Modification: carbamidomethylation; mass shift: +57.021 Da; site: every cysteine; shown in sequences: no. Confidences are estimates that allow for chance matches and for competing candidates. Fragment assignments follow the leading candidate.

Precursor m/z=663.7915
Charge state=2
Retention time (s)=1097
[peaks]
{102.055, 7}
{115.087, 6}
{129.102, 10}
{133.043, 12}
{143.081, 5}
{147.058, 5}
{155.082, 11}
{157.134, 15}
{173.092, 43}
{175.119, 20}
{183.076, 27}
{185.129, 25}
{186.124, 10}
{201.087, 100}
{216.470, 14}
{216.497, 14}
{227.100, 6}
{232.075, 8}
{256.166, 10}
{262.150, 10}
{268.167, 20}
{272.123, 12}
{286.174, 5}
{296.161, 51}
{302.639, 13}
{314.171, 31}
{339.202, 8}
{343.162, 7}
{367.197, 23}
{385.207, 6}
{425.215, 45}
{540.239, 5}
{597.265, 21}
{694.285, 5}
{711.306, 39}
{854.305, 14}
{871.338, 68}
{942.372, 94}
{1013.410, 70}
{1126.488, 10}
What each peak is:
102.055 a1
115.087 internal AA-CO
133.043 imm. C(cam)
143.081 internal AA
157.134 internal AL-CO
173.092 a2
175.119 y1
183.076 b2-H2O
185.129 internal AL
201.087 b2
232.075 internal AC
256.166 internal ALA
262.150 y2
286.174 a3
296.161 b3-H2O
314.171 b3
367.197 b4-H2O
385.207 b4
425.215 y3
540.239 y4
597.265 y5
694.285 y6-NH3
711.306 y6
854.305 y7-NH3
871.338 y7
942.372 y8
1013.410 y9
1126.488 y10
Candidate peptides:
* EALAACNGDYSR (near certain)
Modifications: only the fixed ones
Formula: C53H83N17O21S
Calculated mass: 1325.5670 Da
Share of listed intensity explained: 86%
Bond coverage: 10 of 11
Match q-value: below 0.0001
Species: Echinococcus multilocularis
Residues whose order the peaks leave open: E1-A2

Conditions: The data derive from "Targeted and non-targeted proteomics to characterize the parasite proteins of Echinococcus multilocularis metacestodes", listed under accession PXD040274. Species of origin: Echinococcus multilocularis. Sample details: material: metacestode vesicle tissue; method: nanoLC C18, Q Exactive, data-dependent label-free. The peptides result from digestion with trypsin. Fragmentation was done with HCD.